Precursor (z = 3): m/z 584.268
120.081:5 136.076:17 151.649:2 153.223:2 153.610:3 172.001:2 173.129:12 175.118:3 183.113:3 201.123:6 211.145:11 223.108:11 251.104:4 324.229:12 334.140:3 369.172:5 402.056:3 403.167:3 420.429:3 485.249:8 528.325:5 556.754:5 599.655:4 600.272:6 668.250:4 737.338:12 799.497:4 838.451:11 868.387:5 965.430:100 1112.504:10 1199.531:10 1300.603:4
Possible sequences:
1. ISSYTSFPMHDFYR | near certain, 99%
Modified residues: none; Formula: C81H111N19O23S; Theoretical neutral mass: 1749.7821 Da; Bond coverage: 10 of 13; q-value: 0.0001; Measured neutral mass: 1749.782 Da
Annotation: 120.081 imm(F), 136.076 imm(Y), 173.129 a2, 175.118 y1, 183.113 b2-H2O, 201.123 b2, 223.108 int. SY-CO, 251.104 int. SY, 369.172 y5^2, 485.249 y3, 556.754 y8^2, 600.272 y4, 737.338 y5, 868.387 y6, 965.430 y7, 1112.504 y8, 1199.531 y9, 1300.603 y10

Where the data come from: The study covers Spodoptera frugiperda and Trichoplusia ni. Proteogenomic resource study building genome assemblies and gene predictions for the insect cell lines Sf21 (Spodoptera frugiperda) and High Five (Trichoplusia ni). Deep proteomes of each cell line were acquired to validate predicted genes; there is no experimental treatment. Sample details: strain: High Five; material: cells; extract: tryptic peptides, high pH reversed-phase prefractionated; method: MaxQuant Andromeda peak list, HCD FTMS. Digestion: trypsin. The software merged each recognised isotope cluster into one peak at charge 1.